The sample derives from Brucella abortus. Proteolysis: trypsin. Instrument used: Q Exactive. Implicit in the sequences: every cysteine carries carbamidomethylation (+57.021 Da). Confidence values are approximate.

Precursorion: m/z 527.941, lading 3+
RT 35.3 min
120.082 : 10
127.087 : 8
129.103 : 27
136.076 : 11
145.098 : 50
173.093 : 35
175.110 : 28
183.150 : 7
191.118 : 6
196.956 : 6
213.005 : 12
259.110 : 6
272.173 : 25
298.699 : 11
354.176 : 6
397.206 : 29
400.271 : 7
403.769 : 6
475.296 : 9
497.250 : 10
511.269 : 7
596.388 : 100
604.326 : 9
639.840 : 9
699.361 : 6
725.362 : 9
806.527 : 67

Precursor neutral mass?
The calculation (m/z − 1.00728) × 3 returns 1580.801 Da.

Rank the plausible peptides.
TAMAGNDDPLPVKPR (0.99)

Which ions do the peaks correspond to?
  272.173 y2
  400.271 y3
  596.388 y5
  298.699 y5++
  806.527 y7
  403.769 y7++
  604.326 y11++
  639.840 y12++
  173.093 b2
  145.098 a2

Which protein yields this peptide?
Uncharacterized protein (BruAb1_1651, Q57BL3), residues 15 to 29.

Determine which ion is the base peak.
That's y5 at m/z 596.388, in other words the last 5 residues (PVKPR), charge 1+.

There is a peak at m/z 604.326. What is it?
Assignment for m/z 604.326: y11++, i.e. the last 11 residues (GNDDPLPVKPR), charge 2+.

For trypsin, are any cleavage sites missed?
Zero missed sites.